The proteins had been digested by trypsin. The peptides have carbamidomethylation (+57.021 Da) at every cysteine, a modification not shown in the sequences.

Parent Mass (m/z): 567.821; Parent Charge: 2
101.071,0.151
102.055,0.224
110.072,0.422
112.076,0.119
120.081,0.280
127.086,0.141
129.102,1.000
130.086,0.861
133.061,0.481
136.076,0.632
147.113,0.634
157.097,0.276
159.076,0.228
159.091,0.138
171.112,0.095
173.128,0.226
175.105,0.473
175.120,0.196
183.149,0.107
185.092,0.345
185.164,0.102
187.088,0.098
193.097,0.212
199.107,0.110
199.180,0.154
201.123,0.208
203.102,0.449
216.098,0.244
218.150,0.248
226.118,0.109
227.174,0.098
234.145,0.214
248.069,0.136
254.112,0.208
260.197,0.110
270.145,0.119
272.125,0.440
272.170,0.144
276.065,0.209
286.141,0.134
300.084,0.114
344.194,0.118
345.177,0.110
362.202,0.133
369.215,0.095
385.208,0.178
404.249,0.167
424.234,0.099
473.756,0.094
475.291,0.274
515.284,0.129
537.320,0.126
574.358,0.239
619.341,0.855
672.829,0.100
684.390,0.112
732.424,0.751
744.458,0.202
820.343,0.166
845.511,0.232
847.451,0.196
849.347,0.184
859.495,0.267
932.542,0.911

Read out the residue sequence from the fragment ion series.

The precursor, m/z 567.821 with charge state 2+, has neutral mass 1133.627 Da.

y ladder as read from the C-terminus, with water plus a proton (19.018) as the base:
y1 147.113: +128.095 = K
y2 218.150: +71.037 = A
y(n) 404.249: +186.099 = a gap that may be W, or S + V (this step gives no order)
y(n) 619.341: +215.092 = a gap that may be N + T, or Q + S (this step gives no order)
y(n) 732.424: +113.083 = L/I
y(n) 845.511: +113.087 = L/I
y(n) 932.542: +87.031 = S
Last y ion to whole peptide (MH+): 202.09 = a gap that may be A + M, or T + T (this step gives no order)

Partial sequence: (202.09 Da)SLL(215.092 Da)(186.099 Da)AK. Leu and Ile weigh the same, so both are written L.

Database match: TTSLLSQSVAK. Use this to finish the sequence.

- TT: calculated 202.095, observed 202.09
- SQ: calculated 215.091, observed 215.092
- SV: calculated 186.100, observed 186.099
Calculated mass 1133.629 Da; observed 1133.627 Da.

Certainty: 99%
Peak annotations: 101.071 imm(Q), 129.102 y1-H2O, 130.086 y1-NH3, 147.113 y1, 171.112 int VA, 175.105 a2, 185.092 b2-H2O, 199.180 int LL-CO, 201.123 y2-NH3, 203.102 b2, 216.098 int SQ, 218.150 y2, 227.174 int LL, 272.125 b3-H2O, 385.208 b4-H2O, 404.249 y4, 515.284 y5-NH3, 619.341 y6, 732.424 y7, 845.511 y8, 932.542 y9